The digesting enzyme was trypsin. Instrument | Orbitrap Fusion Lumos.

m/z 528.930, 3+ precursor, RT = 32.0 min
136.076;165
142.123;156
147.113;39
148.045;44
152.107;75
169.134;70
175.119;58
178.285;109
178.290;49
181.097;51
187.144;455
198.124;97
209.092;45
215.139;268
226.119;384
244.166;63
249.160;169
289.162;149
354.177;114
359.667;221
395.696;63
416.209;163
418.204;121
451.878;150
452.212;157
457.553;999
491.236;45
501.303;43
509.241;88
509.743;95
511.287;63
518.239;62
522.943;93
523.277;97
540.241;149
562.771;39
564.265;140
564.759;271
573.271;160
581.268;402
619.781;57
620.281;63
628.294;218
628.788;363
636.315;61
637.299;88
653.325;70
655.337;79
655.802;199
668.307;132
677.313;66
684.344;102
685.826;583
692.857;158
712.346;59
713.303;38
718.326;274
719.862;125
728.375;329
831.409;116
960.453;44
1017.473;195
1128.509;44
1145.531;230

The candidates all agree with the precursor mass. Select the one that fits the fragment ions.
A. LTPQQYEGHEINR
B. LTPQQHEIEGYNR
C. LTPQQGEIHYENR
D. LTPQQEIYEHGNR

Answer: C
In terms of matched b and y ions, the counts are 9 for A, 9 for B, 16 for C and 9 for D.

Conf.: 0.99
Explained peaks:
imm. Y: 136.076
y1: 175.119
a2: 187.144
int PQ-CO: 198.124
b2: 215.139
int PQ: 226.119
y2: 289.162
int PQQ: 354.177
y5++: 359.667
y6++: 416.209
y3: 418.204
y11+++: 457.553
y12+++: 491.236
y8++: 509.241
y8++ 13C: 509.743
int PQQGE: 540.241
y9-H2O++: 564.265
y9-NH3++: 564.759
y9++: 573.271
y4: 581.268
y10-H2O++: 628.294
y10-NH3++: 628.788
y10++: 637.299
int PQQGEI: 653.325
y11-NH3++: 677.313
y11++: 685.826
y5: 718.326
y6: 831.409
y7: 960.453
y8: 1017.473
y9-NH3: 1128.509
y9: 1145.531